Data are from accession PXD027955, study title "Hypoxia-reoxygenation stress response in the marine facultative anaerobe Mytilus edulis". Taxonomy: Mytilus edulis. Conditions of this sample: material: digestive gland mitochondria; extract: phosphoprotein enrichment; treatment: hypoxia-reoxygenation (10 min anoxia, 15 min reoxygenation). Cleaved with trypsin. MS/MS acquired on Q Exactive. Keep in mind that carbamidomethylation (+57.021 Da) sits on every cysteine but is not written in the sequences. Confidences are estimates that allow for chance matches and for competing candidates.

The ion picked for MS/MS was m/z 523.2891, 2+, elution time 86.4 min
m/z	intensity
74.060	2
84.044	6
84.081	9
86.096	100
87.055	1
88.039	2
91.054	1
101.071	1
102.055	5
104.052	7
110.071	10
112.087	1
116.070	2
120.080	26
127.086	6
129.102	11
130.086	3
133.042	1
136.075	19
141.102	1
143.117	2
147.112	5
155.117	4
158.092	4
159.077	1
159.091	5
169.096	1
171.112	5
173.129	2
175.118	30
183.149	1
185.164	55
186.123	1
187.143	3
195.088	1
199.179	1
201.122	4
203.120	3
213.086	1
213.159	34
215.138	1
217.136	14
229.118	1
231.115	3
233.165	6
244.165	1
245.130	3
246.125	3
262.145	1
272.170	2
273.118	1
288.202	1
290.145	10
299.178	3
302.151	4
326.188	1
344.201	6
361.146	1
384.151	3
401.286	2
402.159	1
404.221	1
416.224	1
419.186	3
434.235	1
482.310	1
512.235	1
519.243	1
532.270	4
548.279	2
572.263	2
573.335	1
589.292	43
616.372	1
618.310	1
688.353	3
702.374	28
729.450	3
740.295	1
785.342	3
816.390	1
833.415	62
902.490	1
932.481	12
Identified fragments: 175.118 -> y1 +R, 290.145 -> y2 +D, 419.186 -> y3 +E, 532.270 -> y4 +L, 589.292 -> y5 +G, 702.374 -> y6 +L, 833.415 -> y7 +M, 932.481 -> y8 +V, 213.159 -> b2 +IV, 344.201 -> b3 +M, 158.092 -> y1-NH3, 273.118 -> y2-NH3, 402.159 -> y3-NH3, 572.263 -> y5-NH3, 816.390 -> y7-NH3, 326.188 -> b3-H2O, 185.164 -> a2, 143.117 -> internal LG-CO, 171.112 -> internal LG, 203.120 -> internal VM-CO, 217.136 -> internal ML-CO, 231.115 -> internal VM, 245.130 -> internal ML, 302.151 -> internal MLG, 84.044 -> Imm-E-H2O, 86.096 -> Imm-L/I, 88.039 -> Imm-D, 102.055 -> Imm-E, 104.052 -> Imm-M, 112.087 -> Imm-R-NH3
Rank 1: IVMLGLEDR
Assignment confidence: 0.99
Other contenders: none
Modified residues: none | Chemical formula: C45H80N12O14S | Intensity explained: 72% | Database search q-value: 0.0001 | Observed mass: 1044.564 Da